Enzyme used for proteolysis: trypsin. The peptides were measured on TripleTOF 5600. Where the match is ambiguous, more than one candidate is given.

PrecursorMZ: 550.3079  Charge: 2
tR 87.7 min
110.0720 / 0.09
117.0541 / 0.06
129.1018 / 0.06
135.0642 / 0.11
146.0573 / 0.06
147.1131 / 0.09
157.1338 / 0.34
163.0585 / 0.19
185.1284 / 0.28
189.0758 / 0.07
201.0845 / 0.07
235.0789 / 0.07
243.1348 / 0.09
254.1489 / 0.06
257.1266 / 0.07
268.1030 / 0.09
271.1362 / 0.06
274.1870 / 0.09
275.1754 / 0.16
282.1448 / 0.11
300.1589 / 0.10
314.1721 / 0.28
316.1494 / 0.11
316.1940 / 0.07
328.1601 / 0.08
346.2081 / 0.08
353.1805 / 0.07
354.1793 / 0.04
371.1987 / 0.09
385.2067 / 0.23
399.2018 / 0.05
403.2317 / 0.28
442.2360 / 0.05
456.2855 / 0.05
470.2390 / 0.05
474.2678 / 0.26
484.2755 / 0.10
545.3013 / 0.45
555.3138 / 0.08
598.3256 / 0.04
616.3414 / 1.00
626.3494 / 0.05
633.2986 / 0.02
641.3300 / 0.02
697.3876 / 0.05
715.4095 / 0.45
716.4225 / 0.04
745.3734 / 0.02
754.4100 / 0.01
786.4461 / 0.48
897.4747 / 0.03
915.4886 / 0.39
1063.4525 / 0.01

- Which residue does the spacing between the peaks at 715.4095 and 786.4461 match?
  The separation is 71.0366, consistent with alanine (A) at residue mass 71.0371.

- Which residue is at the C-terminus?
  Lysine, written K.

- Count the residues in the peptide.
  Its length is 13 residues.

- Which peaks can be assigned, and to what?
  y1 +K 147.11, y4 +AGA 346.21, y5 +G 403.23, y6 +A 474.27, y7 +A 545.30, y8 +A 616.34, y9 +V 715.41, y10 +A 786.45, y11 +E 915.49, b2 +AL 185.13, b3 +E 314.17, b4 +A 385.21, b5 +V 484.28, b6 +A 555.31, b7 +A 626.35, b8 +A 697.39, b9 +G 754.41, y1-18 129.10, y8-17(2+) 300.16, y11-18 897.47, a2 157.13, internal LE 243.13, internal AGAG 257.13

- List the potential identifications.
  #1 ALEAVAAAGAGAK 99%

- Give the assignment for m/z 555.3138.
  You are looking at b6 at m/z 555.3138, which corresponds to the first 6 residues (ALEAVA), charge 1+.

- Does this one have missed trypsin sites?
  None present.

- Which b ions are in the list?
  b2, b3, b4, b5, b6, b7, b8 and b9.